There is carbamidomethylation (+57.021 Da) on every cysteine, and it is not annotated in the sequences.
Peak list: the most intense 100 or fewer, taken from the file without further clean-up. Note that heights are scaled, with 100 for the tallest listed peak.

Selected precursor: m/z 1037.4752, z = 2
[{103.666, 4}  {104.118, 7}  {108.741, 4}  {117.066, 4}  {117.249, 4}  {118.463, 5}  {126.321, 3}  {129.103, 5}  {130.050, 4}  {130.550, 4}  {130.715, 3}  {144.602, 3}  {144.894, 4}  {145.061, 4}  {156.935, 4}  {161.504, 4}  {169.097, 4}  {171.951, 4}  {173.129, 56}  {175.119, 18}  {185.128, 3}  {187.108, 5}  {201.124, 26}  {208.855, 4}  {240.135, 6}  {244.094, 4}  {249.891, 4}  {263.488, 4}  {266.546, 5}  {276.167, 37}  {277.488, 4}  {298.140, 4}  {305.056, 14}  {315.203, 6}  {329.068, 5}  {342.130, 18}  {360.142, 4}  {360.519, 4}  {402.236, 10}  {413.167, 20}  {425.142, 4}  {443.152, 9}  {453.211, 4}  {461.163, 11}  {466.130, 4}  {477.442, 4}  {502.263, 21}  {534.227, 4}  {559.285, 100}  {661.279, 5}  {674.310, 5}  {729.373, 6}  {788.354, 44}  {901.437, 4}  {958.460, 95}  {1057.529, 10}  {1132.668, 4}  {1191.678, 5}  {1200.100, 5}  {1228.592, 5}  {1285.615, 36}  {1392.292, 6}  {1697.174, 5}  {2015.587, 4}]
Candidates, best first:
- TVGSGSGDQGGNVGLNDGPETR (very high)
Formula: C81H132N28O36
Mass error: -0.0 ppm
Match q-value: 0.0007
Protein match: Nucleolar MIF4G domain-containing protein 1 (Nom1, Q3UFM5)
Protein positions: 101-122
Fragment assignments: 117.066 is internal GS-CO, 145.061 is internal GS, 173.129 is a2, 175.119 is y1, 201.124 is b2, 240.135 is b3-H2O, 244.094 is internal DQ, 276.167 is y2, 502.263 is y4, 559.285 is y5, 661.279 is b8, 674.310 is y6, 788.354 is y7, 901.437 is y8, 958.460 is y9, 1057.529 is y10, 1228.592 is y12, 1285.615 is y13

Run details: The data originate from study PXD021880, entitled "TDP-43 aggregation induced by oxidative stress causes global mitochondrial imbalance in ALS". Sample origin: Mus musculus. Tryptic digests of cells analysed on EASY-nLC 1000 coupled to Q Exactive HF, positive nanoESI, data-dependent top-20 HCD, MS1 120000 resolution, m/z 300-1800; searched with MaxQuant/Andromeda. Digest: trypsin. Recorded on Q Exactive HF. Peaks come from MaxQuant's processed lists, in which most multiply charged fragments are given as 1+.